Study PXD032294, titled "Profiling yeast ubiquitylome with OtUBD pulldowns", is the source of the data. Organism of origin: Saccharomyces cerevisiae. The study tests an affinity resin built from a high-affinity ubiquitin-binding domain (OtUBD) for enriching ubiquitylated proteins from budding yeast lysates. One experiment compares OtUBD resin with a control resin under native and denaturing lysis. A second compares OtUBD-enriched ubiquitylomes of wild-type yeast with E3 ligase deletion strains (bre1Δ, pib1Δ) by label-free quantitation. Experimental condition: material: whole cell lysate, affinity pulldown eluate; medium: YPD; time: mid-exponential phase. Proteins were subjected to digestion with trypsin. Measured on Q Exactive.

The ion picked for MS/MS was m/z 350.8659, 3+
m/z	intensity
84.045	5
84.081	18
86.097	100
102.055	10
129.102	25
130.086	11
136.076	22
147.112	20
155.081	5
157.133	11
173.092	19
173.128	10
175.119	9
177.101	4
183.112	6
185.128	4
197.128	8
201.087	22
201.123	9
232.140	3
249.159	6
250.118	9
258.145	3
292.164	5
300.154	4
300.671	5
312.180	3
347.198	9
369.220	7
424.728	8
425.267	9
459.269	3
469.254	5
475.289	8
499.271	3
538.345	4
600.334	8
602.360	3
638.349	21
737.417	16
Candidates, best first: {"LAEVYKAEK": "99%"}
Elemental formula: C48H79N11O15 | Matched intensity: 77% | Cleavages seen: 7 of 8 | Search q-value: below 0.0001 | Order not shown by the fragments: A7-E8
Peak identities: imm. E-H2O at 84.045, imm. K-NH3 at 84.081, imm. L/I at 86.097, imm. E at 102.055, y1-H2O at 129.102, y1-NH3 at 130.086, imm. Y at 136.076, y1 at 147.112, a2 at 157.133, internal AE-CO at 173.092, b2 at 185.128, internal AE at 201.087, y2-H2O at 258.145, internal YK at 292.164, internal AEV at 300.154, y3 at 347.198, y6++ at 369.220, y7-H2O++ at 424.728, y8++ at 469.254, y4 at 475.289, y5 at 638.349, y6 at 737.417